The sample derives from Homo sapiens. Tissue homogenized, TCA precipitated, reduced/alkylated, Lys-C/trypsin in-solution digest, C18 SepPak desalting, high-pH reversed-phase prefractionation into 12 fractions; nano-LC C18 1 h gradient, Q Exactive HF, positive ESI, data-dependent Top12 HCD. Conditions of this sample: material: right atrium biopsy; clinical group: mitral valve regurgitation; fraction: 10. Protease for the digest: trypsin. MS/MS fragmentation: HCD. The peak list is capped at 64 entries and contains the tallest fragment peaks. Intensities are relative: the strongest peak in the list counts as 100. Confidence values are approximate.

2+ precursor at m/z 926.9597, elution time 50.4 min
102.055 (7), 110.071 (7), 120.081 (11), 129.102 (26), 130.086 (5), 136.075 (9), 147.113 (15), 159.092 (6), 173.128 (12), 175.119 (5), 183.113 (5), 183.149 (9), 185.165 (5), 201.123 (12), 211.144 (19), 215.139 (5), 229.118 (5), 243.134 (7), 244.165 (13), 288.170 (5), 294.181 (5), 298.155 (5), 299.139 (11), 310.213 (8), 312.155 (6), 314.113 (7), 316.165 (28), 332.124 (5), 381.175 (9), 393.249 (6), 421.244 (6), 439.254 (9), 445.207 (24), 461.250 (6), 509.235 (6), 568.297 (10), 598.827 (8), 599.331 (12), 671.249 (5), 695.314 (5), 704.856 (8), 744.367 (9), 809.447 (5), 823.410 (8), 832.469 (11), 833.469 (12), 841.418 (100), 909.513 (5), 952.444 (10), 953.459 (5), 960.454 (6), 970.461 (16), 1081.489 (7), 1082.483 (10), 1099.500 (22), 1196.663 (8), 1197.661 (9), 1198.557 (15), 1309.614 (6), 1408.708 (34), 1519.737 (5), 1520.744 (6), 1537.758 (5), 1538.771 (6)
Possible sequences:
1) LW[+15.9949]EPLVEEPPADQWK [moderate]
Interpreted peaks: 147.113: y1, 461.250: y3, 744.367: y6, 841.418: y7, 970.461: y8, 1099.500: y9, 1408.708: y12, 704.856: y12(2+), 1537.758: y13, 316.165: b2, 445.207: b3, 129.102: y1-18, 130.086: y1-17, 823.410: y7-18, 952.444: y8-18, 1081.489: y9-18, 1082.483: y9-17, 1519.737: y13-18, 298.155: b2-18, 288.170: a2, 183.149: PL-28 internal, 201.123: VE-28 internal, 211.144: PL internal, 229.118: VE internal, 310.213: PLV internal, 314.113: W[+15.9949]E-18 internal, 332.124: W[+15.9949]E internal, 381.175: PPAD internal, 439.254: EPLV internal, 509.235: PPADQ internal, 568.297: PLVEE internal, 695.314: PPADQW internal, 102.055: Imm-E, 159.092: Imm-W, 1520.744: y13-18 iso1, 1538.771: y13 iso1